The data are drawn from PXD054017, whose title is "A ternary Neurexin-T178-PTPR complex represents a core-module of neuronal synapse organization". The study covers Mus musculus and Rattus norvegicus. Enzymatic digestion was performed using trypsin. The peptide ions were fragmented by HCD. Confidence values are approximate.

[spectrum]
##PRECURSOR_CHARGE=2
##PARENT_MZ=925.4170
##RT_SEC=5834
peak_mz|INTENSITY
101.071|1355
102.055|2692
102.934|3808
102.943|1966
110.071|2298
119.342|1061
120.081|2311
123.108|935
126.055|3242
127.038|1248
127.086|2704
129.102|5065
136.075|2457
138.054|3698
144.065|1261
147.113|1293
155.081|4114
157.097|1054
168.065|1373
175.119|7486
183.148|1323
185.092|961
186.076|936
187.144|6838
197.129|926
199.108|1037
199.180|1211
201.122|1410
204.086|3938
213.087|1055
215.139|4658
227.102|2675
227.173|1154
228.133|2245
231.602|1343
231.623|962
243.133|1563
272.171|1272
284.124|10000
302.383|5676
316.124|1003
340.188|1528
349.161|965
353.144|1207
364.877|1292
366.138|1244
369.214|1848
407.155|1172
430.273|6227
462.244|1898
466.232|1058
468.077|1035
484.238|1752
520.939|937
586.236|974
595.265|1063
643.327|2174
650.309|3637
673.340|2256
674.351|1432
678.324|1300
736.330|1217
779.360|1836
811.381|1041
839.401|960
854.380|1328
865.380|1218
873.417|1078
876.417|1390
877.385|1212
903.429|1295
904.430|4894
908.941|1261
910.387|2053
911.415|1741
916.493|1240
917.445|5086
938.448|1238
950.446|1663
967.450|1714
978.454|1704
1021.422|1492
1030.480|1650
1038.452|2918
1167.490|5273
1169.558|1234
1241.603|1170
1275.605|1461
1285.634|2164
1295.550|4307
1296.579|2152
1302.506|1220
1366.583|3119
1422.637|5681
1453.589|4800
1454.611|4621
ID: GPELSAQEQMEGMLC[Propionamide]R
How sure: 0.90
Mods: propionamide on C15 | Molecular formula: C74H124N22O27S3 | Monoisotopic mass: 1848.8168 Da | Error: +1.4 ppm | Explained intensity: 32% | Backbone bonds with an ion: 13 of 15 | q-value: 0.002 | Observed mass: 1848.819 Da
Assigned peaks:
- immonium Q, 101.07
- immonium E, 102.06
- a2, 127.09
- b2, 155.08
- y1, 175.12
- b3, 284.12
- int(PEL), 340.19
- y2, 349.16
- y3, 462.24
- b5-H2O, 466.23
- b5, 484.24
- y5, 650.31
- y6, 779.36
- y7, 910.39
- y8-NH3, 1021.42
- y8, 1038.45
- y9, 1167.49
- y10, 1295.55
- y11, 1366.58
- y12, 1453.59
- y12 isotope, 1454.61